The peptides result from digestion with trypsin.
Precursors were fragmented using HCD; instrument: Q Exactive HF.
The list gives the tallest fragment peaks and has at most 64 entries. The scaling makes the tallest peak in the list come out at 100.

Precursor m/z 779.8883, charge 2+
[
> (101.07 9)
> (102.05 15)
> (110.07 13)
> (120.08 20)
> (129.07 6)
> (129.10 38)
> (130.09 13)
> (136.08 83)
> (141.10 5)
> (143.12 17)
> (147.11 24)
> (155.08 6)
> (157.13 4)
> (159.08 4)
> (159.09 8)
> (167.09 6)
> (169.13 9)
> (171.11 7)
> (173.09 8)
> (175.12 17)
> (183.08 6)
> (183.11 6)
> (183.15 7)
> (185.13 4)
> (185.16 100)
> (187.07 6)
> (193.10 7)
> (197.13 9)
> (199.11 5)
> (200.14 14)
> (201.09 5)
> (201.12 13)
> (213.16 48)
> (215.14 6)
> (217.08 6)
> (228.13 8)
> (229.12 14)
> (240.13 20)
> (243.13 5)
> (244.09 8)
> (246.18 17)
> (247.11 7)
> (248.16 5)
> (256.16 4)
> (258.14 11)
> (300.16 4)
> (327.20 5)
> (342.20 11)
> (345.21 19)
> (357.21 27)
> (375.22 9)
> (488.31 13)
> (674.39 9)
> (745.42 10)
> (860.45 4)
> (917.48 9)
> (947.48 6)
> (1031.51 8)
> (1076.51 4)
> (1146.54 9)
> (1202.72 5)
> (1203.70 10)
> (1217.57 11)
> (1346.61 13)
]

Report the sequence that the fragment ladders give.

From precursor m/z 779.8883 and charge 2+, the neutral mass comes to 1557.762 Da.

y series | from C-terminus | start H2O + H+ (19.018):
y1 147.11: +128.09 = K
y2 246.18: +99.07 = V
y3 375.22: +129.04 = E
y4 488.31: +113.09 = L/I
y5 674.39: +186.08 = W
y6 745.42: +71.03 = A
y7 860.45: +115.03 = D
y8 917.48: +57.03 = G
y9 1031.51: +114.03 = N
y10 1146.54: +115.03 = D
y11 1217.57: +71.03 = A
y12 1346.61: +129.04 = E
From the last y ion to the whole peptide (MH+): 212.16 = a mass that would fit L/I + V

b ions read from the N-terminal end; the starting point is a proton (1.007):
b2 213.16: +212.15 = a mass that would fit L/I + V
b3 342.20: +129.04 = E

Partial sequence: {212.15}EADNGDAWLEVK. Leu and Ile weigh the same, so both are written L.

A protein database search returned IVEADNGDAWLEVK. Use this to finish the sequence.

The gap of 212.15 is IV, calculated 212.152.
The whole peptide comes to 1557.767 Da, against 1557.762 measured.

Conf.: 99%
Annotated peaks: a2 (185.16), b2 (213.16), y1-H2O (129.10), y3-H2O (357.21), y1 (147.11), y2 (246.18), imm. E (102.05), int VE (229.12), int VE-CO (201.12), y1-NH3 (130.09), y12 (1346.61), y4 (488.31), b3 (342.20), y11 (1217.57), y6 (745.42), y10 (1146.54), y8 (917.48), y3 (375.22), y5 (674.39), imm. W (159.09), int EA-CO (173.09), int GDA (244.09), y9 (1031.51), int AD (187.07), int LE-CO (215.14), int EA-H2O (183.08), int LE (243.13), int EA (201.09), int VEA (300.16), int AD-CO (159.08), y7 (860.45)